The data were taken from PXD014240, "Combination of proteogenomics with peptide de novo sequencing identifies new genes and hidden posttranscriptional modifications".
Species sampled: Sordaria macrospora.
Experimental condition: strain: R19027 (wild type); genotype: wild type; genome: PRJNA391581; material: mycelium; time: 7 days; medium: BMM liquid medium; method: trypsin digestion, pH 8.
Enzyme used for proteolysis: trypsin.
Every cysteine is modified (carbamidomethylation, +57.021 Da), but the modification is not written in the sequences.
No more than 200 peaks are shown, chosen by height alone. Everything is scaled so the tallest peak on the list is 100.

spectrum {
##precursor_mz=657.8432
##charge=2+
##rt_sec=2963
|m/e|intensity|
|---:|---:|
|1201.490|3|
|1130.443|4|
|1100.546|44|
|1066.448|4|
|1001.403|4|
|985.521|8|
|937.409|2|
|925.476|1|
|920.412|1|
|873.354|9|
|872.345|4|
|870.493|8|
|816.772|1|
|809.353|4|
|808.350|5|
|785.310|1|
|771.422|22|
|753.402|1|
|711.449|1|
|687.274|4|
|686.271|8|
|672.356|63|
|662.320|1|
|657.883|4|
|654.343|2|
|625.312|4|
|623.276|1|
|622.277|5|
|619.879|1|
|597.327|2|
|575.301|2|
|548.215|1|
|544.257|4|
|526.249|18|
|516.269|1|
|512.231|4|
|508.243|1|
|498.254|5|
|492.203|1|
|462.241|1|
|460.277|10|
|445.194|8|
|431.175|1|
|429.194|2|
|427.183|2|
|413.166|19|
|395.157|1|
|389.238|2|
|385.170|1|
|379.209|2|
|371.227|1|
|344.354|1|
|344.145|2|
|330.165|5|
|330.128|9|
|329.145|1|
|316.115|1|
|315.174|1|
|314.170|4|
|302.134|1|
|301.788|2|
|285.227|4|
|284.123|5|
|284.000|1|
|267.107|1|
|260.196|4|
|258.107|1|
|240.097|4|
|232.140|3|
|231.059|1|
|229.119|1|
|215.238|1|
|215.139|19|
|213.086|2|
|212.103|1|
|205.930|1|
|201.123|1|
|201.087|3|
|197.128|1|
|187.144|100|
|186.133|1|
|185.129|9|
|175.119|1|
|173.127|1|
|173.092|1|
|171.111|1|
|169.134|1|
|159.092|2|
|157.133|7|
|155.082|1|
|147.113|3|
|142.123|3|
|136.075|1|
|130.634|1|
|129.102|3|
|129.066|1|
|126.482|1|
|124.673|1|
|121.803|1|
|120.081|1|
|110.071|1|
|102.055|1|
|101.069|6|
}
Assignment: TIDDVVPDAELK
Confidence in the match: 99%
Modifications: none; Theoretical neutral mass: 1313.6715 Da; Precursor error: +0.3 ppm; Bond coverage: 10 of 11; Neutral mass: 1313.672 Da; Residues the ladder does not order: T1-I2
Annotated peaks: 102.055 [immonium E], 129.102 [y1-H2O], 147.113 [y1], 173.092 [internal AE-CO], 187.144 [a2], 197.128 [b2-H2O], 201.087 [internal AE], 201.123 [internal ID-CO], 213.086 [internal PD], 215.139 [b2], 229.119 [internal ID], 231.059 [internal DD], 260.196 [y2], 284.123 [internal PDA], 314.170 [internal DVV], 315.174 [internal DVV M+1], 316.115 [internal DAE], 330.128 [internal DDV], 330.165 [b3], 344.145 [internal IDD], 371.227 [y3-H2O], 389.238 [y3], 413.166 [internal PDAE], 427.183 [b4-H2O], 429.194 [internal DDVV], 445.194 [b4], 460.277 [y4], 516.269 [a5], 526.249 [b5-H2O], 544.257 [b5], 575.301 [y5], 625.312 [b6-H2O], 654.343 [y6-H2O], 672.356 [y6], 753.402 [y7-H2O], 771.422 [y7], 870.493 [y8], 985.521 [y9], 1100.546 [y10]